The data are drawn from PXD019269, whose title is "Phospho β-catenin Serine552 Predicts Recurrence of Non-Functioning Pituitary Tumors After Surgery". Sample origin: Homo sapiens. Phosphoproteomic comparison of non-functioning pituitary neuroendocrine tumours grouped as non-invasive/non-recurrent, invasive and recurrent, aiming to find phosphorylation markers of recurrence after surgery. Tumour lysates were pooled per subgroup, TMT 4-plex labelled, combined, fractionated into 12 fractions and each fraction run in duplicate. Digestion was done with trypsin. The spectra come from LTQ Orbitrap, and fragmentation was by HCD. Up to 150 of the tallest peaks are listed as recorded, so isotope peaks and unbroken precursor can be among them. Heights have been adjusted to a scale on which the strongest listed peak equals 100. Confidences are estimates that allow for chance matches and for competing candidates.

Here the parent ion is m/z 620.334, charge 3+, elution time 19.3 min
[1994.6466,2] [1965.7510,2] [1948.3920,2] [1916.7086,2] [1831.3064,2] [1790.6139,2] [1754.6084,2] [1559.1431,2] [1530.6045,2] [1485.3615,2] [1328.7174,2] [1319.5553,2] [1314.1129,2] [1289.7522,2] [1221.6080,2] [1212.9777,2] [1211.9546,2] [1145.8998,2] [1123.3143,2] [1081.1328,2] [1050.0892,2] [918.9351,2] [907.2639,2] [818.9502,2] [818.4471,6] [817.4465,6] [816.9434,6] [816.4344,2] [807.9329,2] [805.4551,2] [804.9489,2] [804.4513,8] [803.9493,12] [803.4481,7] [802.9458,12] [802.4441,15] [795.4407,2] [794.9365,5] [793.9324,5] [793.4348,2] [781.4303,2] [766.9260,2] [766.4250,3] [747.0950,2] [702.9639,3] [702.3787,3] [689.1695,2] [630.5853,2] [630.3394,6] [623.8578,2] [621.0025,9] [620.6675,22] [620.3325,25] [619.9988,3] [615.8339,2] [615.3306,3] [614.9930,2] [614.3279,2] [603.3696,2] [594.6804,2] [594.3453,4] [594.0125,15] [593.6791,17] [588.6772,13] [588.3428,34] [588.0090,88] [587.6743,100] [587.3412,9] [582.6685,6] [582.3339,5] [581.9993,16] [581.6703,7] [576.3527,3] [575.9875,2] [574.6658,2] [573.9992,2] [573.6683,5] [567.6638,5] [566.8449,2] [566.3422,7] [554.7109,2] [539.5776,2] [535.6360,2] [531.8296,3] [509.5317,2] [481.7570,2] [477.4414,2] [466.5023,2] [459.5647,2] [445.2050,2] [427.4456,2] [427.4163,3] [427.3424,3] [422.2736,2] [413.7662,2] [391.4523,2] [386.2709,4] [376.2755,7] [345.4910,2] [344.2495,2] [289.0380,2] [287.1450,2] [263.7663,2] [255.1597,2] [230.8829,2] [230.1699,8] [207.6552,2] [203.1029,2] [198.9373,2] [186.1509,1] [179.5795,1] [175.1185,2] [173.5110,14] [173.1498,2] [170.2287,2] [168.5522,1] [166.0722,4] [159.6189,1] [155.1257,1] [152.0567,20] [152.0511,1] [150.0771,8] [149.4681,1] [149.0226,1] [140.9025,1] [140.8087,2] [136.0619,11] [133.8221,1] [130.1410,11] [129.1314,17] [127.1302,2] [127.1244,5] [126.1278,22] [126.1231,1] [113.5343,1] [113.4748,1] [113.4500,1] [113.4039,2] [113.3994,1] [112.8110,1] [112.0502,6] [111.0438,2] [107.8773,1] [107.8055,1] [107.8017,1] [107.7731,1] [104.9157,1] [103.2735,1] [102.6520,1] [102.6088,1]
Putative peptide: [TMT6plex]-REDS[Phospho]K[TMT6plex]EAEK[TMT6plex] - almost certain
Modifications: a TMT 6/10/11-plex tag on the N-terminus, phosphorylation on S4, a TMT 6/10/11-plex tag on K5 and a TMT 6/10/11-plex tag on K9
Explained intensity: 49%
Bonds covered: 5 of 8
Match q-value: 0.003
From protein: Chromogranin-A (CHGA, P10645)
Protein's organism: Homo sapiens
Observed mass: 1857.980 Da
Assignments: 126.1231 reporter ion, 126.1278 reporter ion, 127.1244 reporter ion, 127.1302 reporter ion, 129.1314 reporter ion, 130.1410 reporter ion, 230.1699 tag ion, 376.2755 y1, 386.2709 b1, 531.8296 y5++, 566.3422 y6-H3PO4++, 566.8449 y6-H3PO4++ iso1, 576.3527 y3, 587.6743 p-H3PO4+++, 588.0090 p-H3PO4+++ iso1, 588.3428 p-H3PO4+++ iso2, 588.6772 p-H3PO4+++ iso3, 614.3279 p-H2O+++, 615.3306 y6++, 615.8339 y6++ iso1, 620.3325 p+++, 620.6675 p+++ iso1, 621.0025 p+++ iso2, 623.8578 y7-H3PO4++, 630.3394 b3